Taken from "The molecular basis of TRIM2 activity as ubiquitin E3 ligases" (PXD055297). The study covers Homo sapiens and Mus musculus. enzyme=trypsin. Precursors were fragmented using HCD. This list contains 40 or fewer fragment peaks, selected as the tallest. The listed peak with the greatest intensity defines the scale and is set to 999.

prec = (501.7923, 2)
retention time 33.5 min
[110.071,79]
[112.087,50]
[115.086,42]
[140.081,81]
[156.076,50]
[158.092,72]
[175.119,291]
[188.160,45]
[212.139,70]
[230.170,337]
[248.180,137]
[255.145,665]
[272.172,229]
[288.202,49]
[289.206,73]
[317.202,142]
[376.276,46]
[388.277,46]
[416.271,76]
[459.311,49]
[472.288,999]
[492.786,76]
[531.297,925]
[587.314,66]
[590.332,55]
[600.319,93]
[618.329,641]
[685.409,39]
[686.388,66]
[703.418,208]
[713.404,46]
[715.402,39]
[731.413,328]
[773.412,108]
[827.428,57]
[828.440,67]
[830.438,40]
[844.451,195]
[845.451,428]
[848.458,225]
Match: (tmt)-SVDSLPR
Confidence: high, 99%
Precursor error: -0.8 ppm | Backbone bonds with an ion: 6 of 6 | Observed mass: 1001.570 Da
Peaks accounted for: imm(R-NH3) at 112.087, y1-NH3+ at 158.092, y1+ at 175.119, intact tag at 230.170, y2-NH3+ at 255.145, y2+ at 272.172, a1+ at 289.206, b1+ at 317.202, a2+ at 388.277, b2+ at 416.271, y4+ at 472.288, precursor-H2O++ at 492.786, b3+ at 531.297, y5+ at 587.314, a4+ at 590.332, b4-H2O+ at 600.319, b4+ at 618.329, y6+ at 686.388, a5+ at 703.418, b5-H2O+ at 713.404, b5+ at 731.413